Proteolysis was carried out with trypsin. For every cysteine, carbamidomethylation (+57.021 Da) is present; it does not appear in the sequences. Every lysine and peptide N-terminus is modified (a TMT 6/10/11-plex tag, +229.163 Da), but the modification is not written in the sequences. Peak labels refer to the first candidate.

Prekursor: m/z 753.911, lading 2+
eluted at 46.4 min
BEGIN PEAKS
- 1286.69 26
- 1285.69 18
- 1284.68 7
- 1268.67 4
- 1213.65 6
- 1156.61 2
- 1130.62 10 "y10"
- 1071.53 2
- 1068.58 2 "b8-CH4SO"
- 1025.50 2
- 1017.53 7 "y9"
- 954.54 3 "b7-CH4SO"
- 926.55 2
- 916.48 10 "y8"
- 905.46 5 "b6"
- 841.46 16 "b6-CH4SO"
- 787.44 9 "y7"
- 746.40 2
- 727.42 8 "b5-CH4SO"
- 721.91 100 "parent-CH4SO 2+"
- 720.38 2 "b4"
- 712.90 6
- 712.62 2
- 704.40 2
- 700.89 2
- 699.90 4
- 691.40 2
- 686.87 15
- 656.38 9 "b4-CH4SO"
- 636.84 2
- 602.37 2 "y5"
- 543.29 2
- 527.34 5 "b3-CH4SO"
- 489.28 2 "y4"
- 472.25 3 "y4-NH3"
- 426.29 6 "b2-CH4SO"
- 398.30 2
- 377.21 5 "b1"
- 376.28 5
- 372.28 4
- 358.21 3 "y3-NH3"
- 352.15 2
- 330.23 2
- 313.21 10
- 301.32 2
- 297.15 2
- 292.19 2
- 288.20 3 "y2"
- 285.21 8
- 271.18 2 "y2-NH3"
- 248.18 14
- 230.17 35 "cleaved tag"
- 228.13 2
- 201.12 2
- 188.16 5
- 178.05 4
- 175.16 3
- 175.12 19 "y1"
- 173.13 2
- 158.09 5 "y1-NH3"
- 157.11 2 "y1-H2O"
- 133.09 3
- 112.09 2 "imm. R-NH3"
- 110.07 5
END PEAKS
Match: M(ox)LTEANLNSLR (very high)
Modifications: oxidation on M1 | Theoretical neutral mass: 1505.8075 Da | Matched intensity: 60% | Bonds covered: 8 of 10 | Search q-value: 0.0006 | Measured neutral mass: 1505.807 Da